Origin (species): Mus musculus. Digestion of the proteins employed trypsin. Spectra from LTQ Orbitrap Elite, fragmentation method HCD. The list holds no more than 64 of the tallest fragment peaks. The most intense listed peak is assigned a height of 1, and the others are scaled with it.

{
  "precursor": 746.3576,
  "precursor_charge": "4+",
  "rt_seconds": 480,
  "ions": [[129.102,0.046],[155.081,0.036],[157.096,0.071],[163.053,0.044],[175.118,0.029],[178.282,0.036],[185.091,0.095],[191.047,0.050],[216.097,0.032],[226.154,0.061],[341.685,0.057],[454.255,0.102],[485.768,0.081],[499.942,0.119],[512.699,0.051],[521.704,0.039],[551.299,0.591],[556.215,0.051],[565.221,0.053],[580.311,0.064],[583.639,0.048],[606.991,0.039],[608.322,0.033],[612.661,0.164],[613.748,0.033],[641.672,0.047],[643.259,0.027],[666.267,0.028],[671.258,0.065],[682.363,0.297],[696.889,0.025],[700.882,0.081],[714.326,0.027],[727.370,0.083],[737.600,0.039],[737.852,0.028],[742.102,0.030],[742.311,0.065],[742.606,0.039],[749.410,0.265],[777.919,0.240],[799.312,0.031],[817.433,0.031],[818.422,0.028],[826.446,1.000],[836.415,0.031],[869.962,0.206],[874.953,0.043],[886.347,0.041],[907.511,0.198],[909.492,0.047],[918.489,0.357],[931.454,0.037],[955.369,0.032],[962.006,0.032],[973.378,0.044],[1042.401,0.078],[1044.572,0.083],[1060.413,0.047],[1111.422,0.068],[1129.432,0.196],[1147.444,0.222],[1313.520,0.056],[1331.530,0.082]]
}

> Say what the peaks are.
175.118 y1 +R; 682.363 y6; 341.685 y6^2; 907.511 y8 +PK; 454.255 y8^2; 1044.572 y9 +H; 700.882 y12^2 +PMK; 749.410 y13^2 +P; 499.942 y13^3; 777.919 y14^2 +G; 826.446 y15^2 +P; 551.299 y15^3; 869.962 y16^2 +S; 580.311 y16^3; 918.489 y17^2 +P; 612.661 y17^3; 962.006 y18^2 +S; 641.672 y18^3; 931.454 y28^3; 191.047 b2 +SC; 671.258 b7; 799.312 b9 +AG; 886.347 b10 +S; 973.378 b11 +S; 1060.413 b12 +S; 1147.444 b13 +S; 1331.530 b15 +PS; 666.267 b15^2; 955.369 b11-H2O; 1042.401 b12-H2O; 521.704 b12-H2O^2; 1129.432 b13-H2O; 565.221 b13-H2O^2; 613.748 b14-H2O^2; 1313.520 b15-H2O; 163.053 a2; 643.259 a7; 742.102 precursor-NH3^4; 155.081 PG internal; 157.096 SP-CO internal; 185.091 SP internal; 216.097 SQ internal; 226.154 PK internal; 608.322 PGPPMK internal

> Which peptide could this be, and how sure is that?
SCSQAGHAGSSSSPSPGPPMKHPKPSVHSR [0.99]

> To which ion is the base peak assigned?
m/z 826.446, ion y15^2, the last 15 residues (PGPPMKHPKPSVHSR), charge 2+.

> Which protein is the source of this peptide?
Nuclear transition protein 2 (Tnp2, P11378), residues 40 to 69.

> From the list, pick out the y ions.
y1, y6, y8, y9, y12, y13, y14, y15, y16, y17, y18 and y28.

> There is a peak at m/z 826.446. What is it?
The signal at m/z 826.446 is annotated y15^2: the last 15 residues (PGPPMKHPKPSVHSR), charge 2+.